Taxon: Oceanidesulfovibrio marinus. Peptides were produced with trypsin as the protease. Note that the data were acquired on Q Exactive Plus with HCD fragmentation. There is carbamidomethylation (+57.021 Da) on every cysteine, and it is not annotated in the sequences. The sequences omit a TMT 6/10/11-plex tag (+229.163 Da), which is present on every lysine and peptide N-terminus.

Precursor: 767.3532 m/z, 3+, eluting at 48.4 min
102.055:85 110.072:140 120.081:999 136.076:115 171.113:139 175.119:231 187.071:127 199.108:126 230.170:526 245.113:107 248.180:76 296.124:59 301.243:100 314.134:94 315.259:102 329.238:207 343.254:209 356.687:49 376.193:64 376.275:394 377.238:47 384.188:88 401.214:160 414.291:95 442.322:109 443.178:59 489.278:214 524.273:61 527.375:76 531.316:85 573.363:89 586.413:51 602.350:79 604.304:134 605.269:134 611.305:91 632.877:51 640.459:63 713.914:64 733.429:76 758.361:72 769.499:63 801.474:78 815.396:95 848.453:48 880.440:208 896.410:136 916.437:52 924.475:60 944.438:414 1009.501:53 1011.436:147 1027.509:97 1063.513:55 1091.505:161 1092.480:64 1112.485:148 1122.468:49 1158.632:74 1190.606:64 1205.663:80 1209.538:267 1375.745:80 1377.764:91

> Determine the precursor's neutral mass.
First m/z − 1.00728, then × 3: 2299.038 Da.

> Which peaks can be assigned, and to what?
175.119 is y_1; 376.193 is y_3; 489.278 is y_4; 604.304 is y_5; 384.188 is y_6++; 896.410 is y_7; 1011.436 is y_8; 1112.485 is y_9; 1209.538 is y_10; 605.269 is y_10++; 377.238 is b_1; 524.273 is b_2; 611.305 is b_3; 815.396 is b_5; 944.438 is b_6; 1091.505 is b_7; 880.440 is b_6-CH4SO; 1027.509 is b_7-CH4SO; 916.437 is a_6; 1063.513 is a_7; 171.113 is int. PT-CO; 187.071 is int. GE; 199.108 is int. PT; 296.124 is int. PTD-H2O; 314.134 is int. PTD; 443.178 is int. PTDE; 102.055 is imm E; 120.081 is imm F; 136.076 is imm Y; 230.170 is tag ion

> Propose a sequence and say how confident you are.
FM(ox)SFGEFPTDEYDLNSR
Confidence in the match: very strong

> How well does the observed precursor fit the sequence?
Compared with the calculated m/z (767.3508), the error amounts to +3.1 ppm.

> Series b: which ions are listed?
b1, b2, b3, b5, b6 and b7.